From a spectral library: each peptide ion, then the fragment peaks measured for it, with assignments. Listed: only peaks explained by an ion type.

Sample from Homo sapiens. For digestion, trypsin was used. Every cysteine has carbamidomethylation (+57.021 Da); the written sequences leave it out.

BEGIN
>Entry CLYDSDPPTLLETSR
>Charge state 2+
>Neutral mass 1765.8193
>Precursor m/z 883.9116
Product m/z  height  Annotation
246.1252  16  a2
274.1194  16  b2
279.0940  5  internal YD
363.1945  12  y3
437.1815  30  b3
492.2363  17  y4
507.2791  22  y9++
552.2048  26  b4
605.3208  27  y5
621.2234  8  b5-H2O
639.2403  11  b5
718.4012  8  y6
736.2526  14  b6-H2O
754.2646  63  b6
875.4051  5  p-NH3++
916.5076  6  y8
1013.5536  100  y9
1049.4126  3  b9
1128.5894  9  y10
1162.4988  4  b10
1163.5123  5  b10 isotope
1215.6163  15  y11
1275.5884  5  b11
1330.6527  13  y12
1493.7100  12  y13
END
ID confidence: almost certain